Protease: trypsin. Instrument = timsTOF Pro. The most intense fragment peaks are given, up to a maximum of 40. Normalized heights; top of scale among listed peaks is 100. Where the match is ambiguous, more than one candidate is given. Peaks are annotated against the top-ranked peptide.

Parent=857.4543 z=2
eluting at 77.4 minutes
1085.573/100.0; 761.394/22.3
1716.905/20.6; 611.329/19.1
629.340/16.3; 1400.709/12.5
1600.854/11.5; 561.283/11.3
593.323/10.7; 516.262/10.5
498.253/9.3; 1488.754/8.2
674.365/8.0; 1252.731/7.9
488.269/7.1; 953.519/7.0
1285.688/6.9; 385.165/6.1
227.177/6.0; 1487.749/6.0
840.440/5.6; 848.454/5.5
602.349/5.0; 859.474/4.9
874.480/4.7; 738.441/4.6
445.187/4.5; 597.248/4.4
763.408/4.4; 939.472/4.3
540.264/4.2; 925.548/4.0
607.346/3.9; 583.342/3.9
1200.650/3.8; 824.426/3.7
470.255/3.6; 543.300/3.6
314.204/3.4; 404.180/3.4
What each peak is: y10 at 1085.573, y7 at 761.394, b6-H2O at 611.329, b6 at 629.340, y13 at 1400.709, y15 at 1600.854, y5 at 561.283, b5 at 516.262, b5-H2O at 498.253, y14 isotope at 1488.754, y6 at 674.365, a5 at 488.269, b9 at 953.519, y12 at 1285.688, b2 at 227.177, y14 at 1487.749, b8 at 840.440, precursor-H2O++ at 848.454, y8 at 874.480, y4-NH3 at 445.187, y10++ at 543.300, b3 at 314.204
Candidate: LLSDSLPNISLVEEGK
Confidence: near certain, 99%
Modified residues: none
Chemical formula: C75H128N18O27
Calculated mass: 1712.9196 Da
Share of listed intensity explained: 74%
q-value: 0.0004